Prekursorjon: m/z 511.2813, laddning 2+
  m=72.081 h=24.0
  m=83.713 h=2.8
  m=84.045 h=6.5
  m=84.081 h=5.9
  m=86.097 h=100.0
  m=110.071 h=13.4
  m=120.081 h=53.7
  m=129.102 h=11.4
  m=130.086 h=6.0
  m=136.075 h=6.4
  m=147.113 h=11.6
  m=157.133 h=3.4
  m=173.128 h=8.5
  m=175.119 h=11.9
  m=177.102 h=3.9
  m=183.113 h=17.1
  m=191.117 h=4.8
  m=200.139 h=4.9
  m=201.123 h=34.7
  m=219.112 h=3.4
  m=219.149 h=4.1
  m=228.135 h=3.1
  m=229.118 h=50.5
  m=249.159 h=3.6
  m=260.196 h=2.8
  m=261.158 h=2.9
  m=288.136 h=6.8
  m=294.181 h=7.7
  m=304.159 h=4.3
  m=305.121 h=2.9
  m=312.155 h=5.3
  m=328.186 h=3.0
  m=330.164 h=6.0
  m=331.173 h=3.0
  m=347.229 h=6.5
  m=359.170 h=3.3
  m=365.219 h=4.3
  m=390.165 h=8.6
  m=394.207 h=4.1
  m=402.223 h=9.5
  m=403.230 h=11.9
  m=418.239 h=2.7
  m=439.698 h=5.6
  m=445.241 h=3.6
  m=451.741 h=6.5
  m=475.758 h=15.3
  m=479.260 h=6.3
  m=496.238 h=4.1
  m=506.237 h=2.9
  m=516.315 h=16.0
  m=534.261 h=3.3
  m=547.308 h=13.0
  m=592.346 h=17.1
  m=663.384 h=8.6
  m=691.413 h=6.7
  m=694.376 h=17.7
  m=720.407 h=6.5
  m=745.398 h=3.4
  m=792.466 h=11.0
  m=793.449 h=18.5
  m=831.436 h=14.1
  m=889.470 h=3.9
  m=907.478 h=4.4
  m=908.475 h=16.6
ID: IDVFAESIK
Match probability: 0.99
Modifications: none
Precursor mass error: -1.1 ppm
Matched intensity: 58%
Cleavages seen: 7 of 8
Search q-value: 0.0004
From protein: Uncharacterized protein (PSYICH_LOCUS14928, A0A9P0GMS7)
Residues: 508-516
Organism: Psylliodes chrysocephalus
Residues whose order the peaks leave open: A5-E6
Assigned peaks:
- 86.097: imm L/I
- 120.081: imm F
- 229.118: b2
- 201.123: a2
- 72.081: imm V
- 793.449: y7
- 694.376: y6
- 908.475: y8
- 547.308: y5
- 147.113: y1
- 129.102: y1-H2O
- 347.229: y3
- 84.045: imm E-H2O
- 330.164: internal ESI
- 130.086: y1-NH3
- 84.081: imm K-NH3
- 312.155: internal ESI-H2O
- 191.117: internal FA-CO
- 219.112: internal FA
- 328.186: b3
- 260.196: y2

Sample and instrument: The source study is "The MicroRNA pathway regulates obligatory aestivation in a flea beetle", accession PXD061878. Species of origin: Psylliodes chrysocephalus. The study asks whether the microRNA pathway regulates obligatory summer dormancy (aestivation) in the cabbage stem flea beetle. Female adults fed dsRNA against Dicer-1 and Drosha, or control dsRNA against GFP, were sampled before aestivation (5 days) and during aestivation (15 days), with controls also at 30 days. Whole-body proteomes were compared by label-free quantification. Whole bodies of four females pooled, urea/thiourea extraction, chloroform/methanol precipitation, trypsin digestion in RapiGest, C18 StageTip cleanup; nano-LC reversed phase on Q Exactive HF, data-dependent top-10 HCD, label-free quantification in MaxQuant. Recorded for this sample: material: whole body, adult females (pool of 4). Peptides were generated by digestion with trypsin. Fragmented using HCD.